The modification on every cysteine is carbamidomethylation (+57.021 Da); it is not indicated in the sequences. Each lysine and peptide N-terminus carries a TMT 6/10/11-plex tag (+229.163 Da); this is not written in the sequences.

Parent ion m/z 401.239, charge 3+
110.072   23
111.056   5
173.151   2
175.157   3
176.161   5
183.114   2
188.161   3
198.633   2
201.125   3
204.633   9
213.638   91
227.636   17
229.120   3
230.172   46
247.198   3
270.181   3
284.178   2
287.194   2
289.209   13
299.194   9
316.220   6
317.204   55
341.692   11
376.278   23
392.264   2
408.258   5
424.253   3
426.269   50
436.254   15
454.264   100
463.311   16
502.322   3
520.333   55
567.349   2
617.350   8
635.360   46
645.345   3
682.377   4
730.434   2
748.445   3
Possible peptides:
1) SHLDGSK (confidence 99%)
Modifications: only the fixed ones
Elemental formula: C46[13C]8H90N12[15N]2O16
Calculated mass: 1200.6868 Da
Backbone bonds with an ion: 6 of 6
Taxon: Desulfitobacterium hafniense
Precursor neutral mass: 1200.695 Da
Residues the ladder does not order: none
Explained peaks: b2 = 454.26, b1 = 317.20, y3 = 520.33, a2 = 426.27, intact tag = 230.17, y4 = 635.36, y1 = 376.28, immonium H = 110.07, b2++ = 227.64, y2 = 463.31, b2-H2O = 436.25, a1 = 289.21, b4++ = 341.69, y4-H2O = 617.35, b4 = 682.38, y3-H2O = 502.32, y5 = 748.45, LD-CO internal = 201.13, LD internal = 229.12, b3 = 567.35, b3++ = 284.18, y5-H2O = 730.43

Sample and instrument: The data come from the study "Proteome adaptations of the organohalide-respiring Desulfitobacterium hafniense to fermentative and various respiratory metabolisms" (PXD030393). Material from Desulfitobacterium hafniense DCB-2 was analysed. Sample conditions: strain: DCB-2; material: cells; extract: OFF-Gel peptide fraction; fraction: 09. Protein digestion was performed with trypsin. Instrument: Orbitrap Fusion Lumos (fragmentation by HCD).